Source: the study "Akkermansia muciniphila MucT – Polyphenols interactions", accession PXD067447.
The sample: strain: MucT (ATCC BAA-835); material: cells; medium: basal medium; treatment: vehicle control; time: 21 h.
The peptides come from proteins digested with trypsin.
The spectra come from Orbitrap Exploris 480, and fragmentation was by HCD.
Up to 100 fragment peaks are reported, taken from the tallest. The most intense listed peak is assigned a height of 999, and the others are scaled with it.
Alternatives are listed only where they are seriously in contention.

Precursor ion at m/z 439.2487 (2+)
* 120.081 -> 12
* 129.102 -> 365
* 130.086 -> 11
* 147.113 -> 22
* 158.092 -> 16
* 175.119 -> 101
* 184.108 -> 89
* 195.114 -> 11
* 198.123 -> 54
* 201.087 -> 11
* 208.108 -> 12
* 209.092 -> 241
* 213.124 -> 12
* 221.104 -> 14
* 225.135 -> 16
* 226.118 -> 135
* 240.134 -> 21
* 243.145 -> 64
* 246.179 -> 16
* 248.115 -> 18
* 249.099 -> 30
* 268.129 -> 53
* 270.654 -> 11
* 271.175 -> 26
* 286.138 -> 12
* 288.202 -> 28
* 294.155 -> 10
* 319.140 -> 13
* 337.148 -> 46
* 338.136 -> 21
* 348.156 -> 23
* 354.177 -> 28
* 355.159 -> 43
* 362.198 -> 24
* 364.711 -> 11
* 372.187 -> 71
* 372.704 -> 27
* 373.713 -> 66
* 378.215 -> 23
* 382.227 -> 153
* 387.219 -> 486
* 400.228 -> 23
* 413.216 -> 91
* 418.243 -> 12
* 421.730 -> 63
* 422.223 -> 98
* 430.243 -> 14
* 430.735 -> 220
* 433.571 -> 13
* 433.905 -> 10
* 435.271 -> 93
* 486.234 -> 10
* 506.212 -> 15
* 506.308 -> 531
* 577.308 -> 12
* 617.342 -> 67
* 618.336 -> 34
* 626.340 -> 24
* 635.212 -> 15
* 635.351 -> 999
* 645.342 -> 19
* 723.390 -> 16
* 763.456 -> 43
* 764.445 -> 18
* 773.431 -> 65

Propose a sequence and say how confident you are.
NKEAFIR
Confidence: very strong, 99%

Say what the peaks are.
  175.119 y1 +R
  288.202 y2 +I
  435.271 y3 +F
  506.308 y4 +A
  635.351 y5 +E
  382.227 y6^2 +K
  243.145 b2 +NK
  372.187 b3 +E
  158.092 y1-NH3
  271.175 y2-NH3
  418.243 y3-NH3
  617.342 y5-H2O
  373.713 y6-NH3^2
  225.135 b2-H2O
  226.118 b2-NH3
  354.177 b3-H2O
  355.159 b3-NH3
  430.243 precursor-H2O^2
  430.735 precursor-NH3^2
  201.087 int(EA)
  348.156 int(EAF)
  120.081 F immonium

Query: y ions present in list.
y1, y2, y3, y4, y5 and y6.

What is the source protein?
Alpha-glucan phosphorylase (Amuc_0235, B2UMC9), residues 318 to 324.

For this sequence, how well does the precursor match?
From the calculated m/z, 439.2482, an error of +1.2 ppm follows.

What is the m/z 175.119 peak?
For m/z 175.119, the assignment is y1: the last residue (R), charge 1+.